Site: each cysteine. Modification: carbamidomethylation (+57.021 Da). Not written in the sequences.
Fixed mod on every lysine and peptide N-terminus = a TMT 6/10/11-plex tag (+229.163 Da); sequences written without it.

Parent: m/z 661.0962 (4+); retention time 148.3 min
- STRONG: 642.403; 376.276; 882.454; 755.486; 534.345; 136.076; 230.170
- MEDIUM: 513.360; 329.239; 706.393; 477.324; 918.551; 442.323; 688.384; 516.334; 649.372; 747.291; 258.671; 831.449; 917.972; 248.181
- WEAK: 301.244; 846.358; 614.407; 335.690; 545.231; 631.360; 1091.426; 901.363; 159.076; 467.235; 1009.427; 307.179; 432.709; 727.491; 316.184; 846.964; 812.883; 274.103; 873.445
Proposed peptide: VLAELYVSDREGSDATGDGTK
Estimated confidence: secure, 99%
Theoretical neutral mass: 2640.3648 Da | Error: -3.5 ppm | Explained intensity: 85% | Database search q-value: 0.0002 | Organism: Homo sapiens | Residues the ladder does not order: S8-D14
Explained peaks: 642.40 b4, 376.28 y1, 882.45 b14++, 755.49 b5, 534.35 y3, 136.08 Imm-Y, 230.17 whole tag, 513.36 b3, 329.24 b1, 706.39 y5, 477.32 y2, 918.55 b6, 442.32 b2, 516.33 y3-H2O, 649.37 y4, 258.67 y3-H2O++, 917.97 b15++, 301.24 a1, 614.41 a4, 631.36 y4-H2O, 159.08 int. TG, 727.49 a5, 316.18 y4-H2O++, 812.88 y14++, 274.10 int. EGS, 873.45 b14-H2O++

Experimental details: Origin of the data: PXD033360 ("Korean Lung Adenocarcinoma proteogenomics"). Sample source (organism): Homo sapiens. Sample details: material: lung tissue; clinical group: never-smoker lung adenocarcinoma without EGFR or ALK alteration; extract: tryptic peptides, high-pH reversed-phase fraction, global proteome; fraction: 13. The proteins were cleaved with trypsin. Instrument: Q Exactive; fragmentation: HCD.